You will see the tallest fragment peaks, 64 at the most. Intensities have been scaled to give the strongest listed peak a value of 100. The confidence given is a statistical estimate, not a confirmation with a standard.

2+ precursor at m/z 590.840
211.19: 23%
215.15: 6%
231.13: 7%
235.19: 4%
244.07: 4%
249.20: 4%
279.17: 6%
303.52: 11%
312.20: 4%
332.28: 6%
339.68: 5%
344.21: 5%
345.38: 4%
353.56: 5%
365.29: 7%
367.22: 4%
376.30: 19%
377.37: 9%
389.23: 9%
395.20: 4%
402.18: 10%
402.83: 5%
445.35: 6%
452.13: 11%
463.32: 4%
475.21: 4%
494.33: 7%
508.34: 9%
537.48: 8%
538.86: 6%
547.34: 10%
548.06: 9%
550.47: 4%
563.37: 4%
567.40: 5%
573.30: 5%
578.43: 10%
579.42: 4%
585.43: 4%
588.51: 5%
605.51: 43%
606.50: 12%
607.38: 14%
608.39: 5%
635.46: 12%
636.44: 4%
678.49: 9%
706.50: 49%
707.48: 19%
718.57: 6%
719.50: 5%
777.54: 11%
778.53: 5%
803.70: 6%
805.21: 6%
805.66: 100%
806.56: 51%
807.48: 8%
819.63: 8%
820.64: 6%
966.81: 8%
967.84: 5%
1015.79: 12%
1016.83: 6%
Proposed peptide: VVIEHGAVPIF (prob. 99%)
Formula: C57H89N13O14
Calculated mass: 1179.6652 Da
Share of listed intensity explained: 50%
Observed mass: 1179.665 Da
Residues the ladder does not order: V1-H5
Peaks accounted for: y2+ (279.17), y3+ (376.30), b9++ (452.13), b10++ (508.34), a5+ (550.47), b5+ (578.43), b5+ M+1 (579.42), y6-H2O+ (585.43), b6+ (635.46), b6+ M+1 (636.44), a7+ (678.49), b7+ (706.50), b7+ M+1 (707.48), a8+ (777.54), b8+ (805.66), b8+ M+1 (806.56), b10+ (1015.79), b10+ M+1 (1016.83)

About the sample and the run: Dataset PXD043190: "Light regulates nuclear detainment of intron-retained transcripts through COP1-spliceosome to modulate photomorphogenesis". Biological source: Arabidopsis thaliana. Sample conditions: genotype: DCS4 overexpression (Flag tag); treatment: immunoprecipitation bait DCS4 (Flag tag). Protein cleavage by trypsin. Spectra from Orbitrap Fusion, fragmentation method HCD. Fragments were measured at unit resolution, so match them within 0.5 m/z.